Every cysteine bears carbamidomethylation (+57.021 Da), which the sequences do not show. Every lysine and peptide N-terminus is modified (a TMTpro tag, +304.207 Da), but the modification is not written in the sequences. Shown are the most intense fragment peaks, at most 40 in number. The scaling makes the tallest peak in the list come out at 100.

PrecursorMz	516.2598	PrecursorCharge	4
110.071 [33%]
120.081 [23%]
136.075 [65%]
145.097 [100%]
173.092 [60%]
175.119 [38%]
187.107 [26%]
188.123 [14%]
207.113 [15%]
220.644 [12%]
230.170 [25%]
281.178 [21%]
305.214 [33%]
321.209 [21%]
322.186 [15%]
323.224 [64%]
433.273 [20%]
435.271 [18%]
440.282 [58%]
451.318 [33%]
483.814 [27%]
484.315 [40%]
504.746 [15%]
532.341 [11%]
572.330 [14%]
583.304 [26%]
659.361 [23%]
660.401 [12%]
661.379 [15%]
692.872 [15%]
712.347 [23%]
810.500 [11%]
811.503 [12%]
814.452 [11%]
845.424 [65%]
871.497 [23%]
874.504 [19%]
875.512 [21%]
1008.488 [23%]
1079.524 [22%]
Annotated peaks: immonium H at 110.07, immonium F at 120.08, immonium Y at 136.08, y1 at 175.12, cleaved tag at 305.21, y2 at 322.19, y3 at 435.27, y8²⁺ at 504.75, y4 at 572.33, y5 at 659.36, y7 at 845.42, y8 at 1008.49, y9 at 1079.52
Sequence: TAEYDVAYGESHLFR (0.99)
Elemental formula: C87[13C]7H137N21[15N]2O29
Monoisotopic mass: 2061.0128 Da
Mass error: -1.3 ppm
Share of listed intensity explained: 34%
Bonds covered: 8 of 14
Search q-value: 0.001
Protein's organism: Homo sapiens
Precursor neutral mass: 2061.010 Da
Order not fixed by the main ion series: T1-V6, G9-E10

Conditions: The sample derives from Homo sapiens. Proteins were proteolysed with trypsin. Which instrument and fragmentation? Orbitrap Exploris 480 and HCD.